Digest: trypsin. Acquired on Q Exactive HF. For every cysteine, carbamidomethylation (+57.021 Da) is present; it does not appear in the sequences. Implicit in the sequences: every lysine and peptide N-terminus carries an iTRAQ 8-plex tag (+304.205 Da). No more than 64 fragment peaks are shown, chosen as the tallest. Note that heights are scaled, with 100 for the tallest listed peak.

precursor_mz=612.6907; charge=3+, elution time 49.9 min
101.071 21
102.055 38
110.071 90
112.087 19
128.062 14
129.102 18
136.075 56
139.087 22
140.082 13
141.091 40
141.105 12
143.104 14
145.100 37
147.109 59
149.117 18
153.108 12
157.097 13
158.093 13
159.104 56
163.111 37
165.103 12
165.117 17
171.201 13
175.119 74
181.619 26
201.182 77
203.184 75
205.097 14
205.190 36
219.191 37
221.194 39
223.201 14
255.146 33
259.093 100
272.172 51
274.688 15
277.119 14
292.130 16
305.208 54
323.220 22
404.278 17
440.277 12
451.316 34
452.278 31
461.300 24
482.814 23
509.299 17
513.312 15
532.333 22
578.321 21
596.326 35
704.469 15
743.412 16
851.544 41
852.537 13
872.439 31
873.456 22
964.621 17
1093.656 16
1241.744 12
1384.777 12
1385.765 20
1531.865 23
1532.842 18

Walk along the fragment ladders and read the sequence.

Neutral mass 1835.050 Da (precursor m/z 612.6907, 3+).

From the C-terminus, the y series, with water plus one proton (19.018) as its origin:
y1 175.119: +156.101 = R
y2 272.172: +97.053 = P
y3 704.469: +432.297 = K(+304.21)
y4 851.544: +147.075 = F
y5 964.621: +113.077 = L/I
y6 1093.656: +129.035 = E
y? 1384.777: +291.121 = a gap that fits Q + Y (order open)
Intact peptide (MH+) less the final y ion: 451.28 = F with the terminal +304.21

b ladder, starting at 1.007 for a proton, read from the N-terminus:
b1 452.278: +451.271 = F with the terminal +304.21
b2 509.299: +57.021 = G
b3 596.326: +87.027 = S
b4 743.412: +147.086 = F
b5 872.439: +129.027 = E

The matching peptide is FGSFEIFKPR; 1835.056 Da is its calculated mass. The masses do not tell L from I, so that choice is not read from the ladders.

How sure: 99%
Fragment ions: 102.055: imm(E); 112.087: imm(R-NH3); 158.093: y1-NH3; 175.119: y1; 255.146: y2-NH3; 272.172: y2; 292.130: int(GSF); 305.208: whole tag; 452.278: b1; 482.814: y5++; 509.299: b2; 578.321: b3-H2O; 596.326: b3; 704.469: y3; 743.412: b4; 851.544: y4; 872.439: b5; 964.621: y5; 1093.656: y6; 1384.777: y9